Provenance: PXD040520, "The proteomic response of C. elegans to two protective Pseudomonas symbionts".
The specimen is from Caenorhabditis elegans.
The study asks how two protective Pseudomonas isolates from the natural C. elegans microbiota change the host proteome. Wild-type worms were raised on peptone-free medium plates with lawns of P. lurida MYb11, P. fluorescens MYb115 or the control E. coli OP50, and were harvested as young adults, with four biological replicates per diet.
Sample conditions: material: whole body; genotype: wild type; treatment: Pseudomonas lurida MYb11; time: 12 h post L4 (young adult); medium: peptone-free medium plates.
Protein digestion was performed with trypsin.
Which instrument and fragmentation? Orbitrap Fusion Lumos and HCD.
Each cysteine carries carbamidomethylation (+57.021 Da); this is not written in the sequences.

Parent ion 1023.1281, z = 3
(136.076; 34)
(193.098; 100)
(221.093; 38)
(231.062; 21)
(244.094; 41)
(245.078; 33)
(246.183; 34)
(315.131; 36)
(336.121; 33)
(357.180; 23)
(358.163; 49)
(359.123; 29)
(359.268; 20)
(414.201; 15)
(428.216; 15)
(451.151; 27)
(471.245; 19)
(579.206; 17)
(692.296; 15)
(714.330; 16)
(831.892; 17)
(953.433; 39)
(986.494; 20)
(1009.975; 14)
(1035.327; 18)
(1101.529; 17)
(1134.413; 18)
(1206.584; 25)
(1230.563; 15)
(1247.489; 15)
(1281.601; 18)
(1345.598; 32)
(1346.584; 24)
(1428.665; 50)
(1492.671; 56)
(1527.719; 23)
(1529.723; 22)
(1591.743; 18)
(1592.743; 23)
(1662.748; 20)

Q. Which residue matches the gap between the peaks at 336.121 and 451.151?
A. A gap of 115.030 fits aspartate (D), residue mass 115.027.

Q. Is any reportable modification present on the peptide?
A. Yes. Modification entry: oxidation on M22.

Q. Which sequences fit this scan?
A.
#1 GYDDQLDELLNEAVFDEDHDEM[Oxidation]VIVK - almost certain, 99%

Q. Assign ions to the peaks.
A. 193.098 [a2] | 1492.671 [y12] | 1428.665 [y12-CH4SO] | 358.163 [internal LDE] | 244.094 [internal DQ] | 953.433 [y16++] | 221.093 [b2] | 315.131 [internal NEA] | 136.076 [immonium Y] | 246.183 [y2] | 336.121 [b3] | 245.078 [internal DE] | 1345.598 [y11] | 359.123 [internal DDQ] | 451.151 [b4] | 1592.743 [y13 isotope] | 357.180 [internal DQL] | 231.062 [internal DD] | 359.268 [y3] | 986.494 [y8] | 471.245 [internal LDEL] | 1281.601 [y11-CH4SO] | 1591.743 [y13] | 1101.529 [y9] | 831.892 [y14++] | 579.206 [b5] | 414.201 [internal NEAV] | 428.216 [internal LNEA] | 1230.563 [y10] | 692.296 [b6] | 1009.975 [y17++]

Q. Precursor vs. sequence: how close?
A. Calc. m/z 1023.1290, error -0.9 ppm.

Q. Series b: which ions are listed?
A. b2, b3, b4, b5 and b6.

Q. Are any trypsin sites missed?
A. No, none.